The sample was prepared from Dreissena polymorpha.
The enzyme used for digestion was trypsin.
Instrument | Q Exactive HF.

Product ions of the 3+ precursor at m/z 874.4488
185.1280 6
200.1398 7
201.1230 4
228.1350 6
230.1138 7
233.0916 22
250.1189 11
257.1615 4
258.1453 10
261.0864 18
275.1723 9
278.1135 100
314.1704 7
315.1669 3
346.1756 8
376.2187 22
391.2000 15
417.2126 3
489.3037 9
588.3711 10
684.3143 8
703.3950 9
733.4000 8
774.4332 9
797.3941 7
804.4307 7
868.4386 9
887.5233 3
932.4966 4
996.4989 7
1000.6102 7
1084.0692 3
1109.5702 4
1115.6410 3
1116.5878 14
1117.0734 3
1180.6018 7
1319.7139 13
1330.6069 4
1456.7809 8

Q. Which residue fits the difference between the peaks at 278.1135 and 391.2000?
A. Between the peaks lies a gap of 113.0865, matching leucine or isoleucine (L/I), for which the residue mass is 113.0841.

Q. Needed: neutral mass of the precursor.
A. Mass (neutral) 2620.325 Da, computed as (m/z − 1.00728) × 3.

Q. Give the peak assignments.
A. 275.1723 -> y2+ +QK | 376.2187 -> y3+ +T | 489.3037 -> y4+ +L | 588.3711 -> y5+ +V | 703.3950 -> y6+ +D | 774.4332 -> y7+ +A | 887.5233 -> y8+ +L | 1000.6102 -> y9+ +L | 1115.6410 -> y10+ +D | 1319.7139 -> y12+ +GF | 1456.7809 -> y13+ +H | 278.1135 -> b2+ +YN | 391.2000 -> b3+ +I | 257.1615 -> y2-H2O+ | 258.1453 -> y2-NH3+ | 261.0864 -> b2-NH3+ | 250.1189 -> a2+ | 868.4386 -> p-H2O+++ | 185.1280 -> int IA | 200.1398 -> int NI-CO | 201.1230 -> int LS | 228.1350 -> int NI | 230.1138 -> int TQ | 314.1704 -> int IAE | 315.1669 -> int SIN

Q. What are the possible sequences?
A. YNIAELSINM[+15.9949]HGFDLLADVLTQK
Confidence: 0.99

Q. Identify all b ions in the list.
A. b2 and b3.

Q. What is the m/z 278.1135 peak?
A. You are looking at b2+ at m/z 278.1135, which corresponds to the first 2 residues (YN), charge 1+.

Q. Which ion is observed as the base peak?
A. The ion b2+ accounts for m/z 278.1135: the first 2 residues (YN), charge 1+.

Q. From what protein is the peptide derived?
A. Vitellogenin domain-containing protein (DPMN_192633, A0A9D4BFA6), residues 729 to 751.